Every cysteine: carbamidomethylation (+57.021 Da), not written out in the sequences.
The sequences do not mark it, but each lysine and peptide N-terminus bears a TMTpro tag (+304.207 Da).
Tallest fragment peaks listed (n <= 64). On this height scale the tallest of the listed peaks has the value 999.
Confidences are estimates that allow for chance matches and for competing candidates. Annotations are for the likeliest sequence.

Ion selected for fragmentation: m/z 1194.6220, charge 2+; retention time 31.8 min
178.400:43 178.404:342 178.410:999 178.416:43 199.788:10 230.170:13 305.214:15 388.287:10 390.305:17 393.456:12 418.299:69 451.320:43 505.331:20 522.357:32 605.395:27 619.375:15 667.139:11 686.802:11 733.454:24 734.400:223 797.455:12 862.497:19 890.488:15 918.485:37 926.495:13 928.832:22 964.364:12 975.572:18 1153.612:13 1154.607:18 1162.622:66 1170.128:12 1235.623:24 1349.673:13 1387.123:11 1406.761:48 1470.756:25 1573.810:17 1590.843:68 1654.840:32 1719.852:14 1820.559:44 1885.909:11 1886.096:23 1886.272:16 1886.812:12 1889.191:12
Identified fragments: [(305.21, "tag ion"), (390.31, "a1"), (418.30, "b1"), (451.32, "y1"), (505.33, "b2"), (522.36, "y2"), (605.40, "y3-CH4SO"), (619.38, "b3"), (733.45, "y4-CH4SO"), (734.40, "b4"), (797.46, "y4"), (862.50, "y5-CH4SO"), (890.49, "a6"), (918.49, "b6"), (926.50, "y5"), (1153.61, "y7"), (1154.61, "y7 isotope"), (1162.62, "prec-CH4SO^2"), (1235.62, "b9"), (1349.67, "b10"), (1406.76, "y10-CH4SO"), (1470.76, "y10"), (1590.84, "y12-CH4SO"), (1654.84, "y12"), (1719.85, "b13")]
Assignment: ISNDPSPGYNIEQM[Oxidation]AK
Estimated probability: 99%
Formula: C91[13C]14H168N22[15N]4O34S; Calculated mass: 2387.2288 Da; Precursor mass error: +0.3 ppm; Bond coverage: 12 of 15; Taxon: Homo sapiens; Order not shown by the fragments: P5-S6, P7-Y9

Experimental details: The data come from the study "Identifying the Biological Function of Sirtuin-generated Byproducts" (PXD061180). Sampled organism(s): Homo sapiens. Proteins were subjected to digestion with trypsin. Tandem mass spectra were obtained on Orbitrap Fusion Lumos by means of HCD fragmentation.